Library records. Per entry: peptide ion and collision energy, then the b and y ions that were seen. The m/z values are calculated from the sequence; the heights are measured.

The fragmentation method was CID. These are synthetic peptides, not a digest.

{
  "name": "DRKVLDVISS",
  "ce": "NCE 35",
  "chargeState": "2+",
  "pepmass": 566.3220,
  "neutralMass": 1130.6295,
  "mz_values": [193.082, 272.135, 306.166, 306.695, 364.208, 400.230, 405.234, 413.743, 430.758, 470.285, 499.299, 508.809, 513.801, 520.261, 612.383, 633.345, 727.410, 732.414, 826.478, 860.509, 939.562],
  "intensity_values": [9, 4, 6, 3, 16, 10, 10, 31, 1, 100, 59, 44, 82, 4, 32, 3, 43, 1, 46, 1, 44],
  "ann": ["y2", "b2", "y3", "b5^2", "b6^2", "b3", "y4", "b7^2", "y8^2", "b8^2", "b4", "y9^2", "b9^2", "y5", "b5", "y6", "b6", "y7", "b7", "y8", "b8"]
}

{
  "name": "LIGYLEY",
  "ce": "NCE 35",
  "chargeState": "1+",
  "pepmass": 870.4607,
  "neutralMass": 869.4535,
  "mz_values": [284.197, 311.124, 424.208, 447.260, 560.344, 587.271, 644.293, 689.387, 757.377],
  "intensity_values": [2, 2, 6, 31, 34, 7, 26, 100, 4],
  "ann": ["b3", "y2", "y3", "b4", "b5", "y4", "y5", "b6", "y6"]
}

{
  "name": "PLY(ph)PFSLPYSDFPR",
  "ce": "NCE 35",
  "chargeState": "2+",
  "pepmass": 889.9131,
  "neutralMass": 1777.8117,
  "mz_values": [272.172, 419.240, 454.174, 534.267, 551.227, 614.803, 621.299, 663.330, 698.295, 784.362, 785.327, 841.387, 881.415, 898.411, 994.499, 995.464, 1081.531, 1158.527, 1228.600, 1325.652, 1360.586, 1507.655, 1568.682],
  "intensity_values": [1, 20, 65, 2, 2, 1, 7, 1, 11, 16, 10, 5, 100, 5, 19, 5, 16, 2, 4, 96, 17, 3, 5],
  "ann": ["y2", "y3", "b3", "y4", "b4", "y10^2", "y5", "y11^2", "b5", "y6", "b6", "y13^2", "y7", "b7", "y8", "b8", "y9", "b9", "y10", "y11", "b11", "b12", "y12"]
}

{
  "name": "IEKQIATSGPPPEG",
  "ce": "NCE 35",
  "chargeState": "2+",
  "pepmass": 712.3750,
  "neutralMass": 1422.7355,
  "mz_values": [243.134, 302.135, 371.229, 399.187, 496.240, 499.287, 513.285, 553.262, 561.811, 591.312, 610.338, 612.372, 640.294, 655.833, 674.859, 683.409, 741.341, 784.456, 812.378, 871.488, 925.463, 928.510, 1025.563, 1053.521, 1122.615, 1181.616],
  "intensity_values": [2, 6, 4, 26, 41, 13, 1, 33, 1, 13, 3, 47, 54, 100, 9, 61, 55, 49, 60, 31, 11, 18, 6, 11, 6, 7],
  "ann": ["b2", "y3", "b3", "y4", "y5", "b4", "b10^2", "y6", "b11^2", "y12^2", "b12^2", "b5", "y7", "y13^2", "b13^2", "b6", "y8", "b7", "y9", "b8", "y10", "b9", "b10", "y11", "b11", "y12"]
}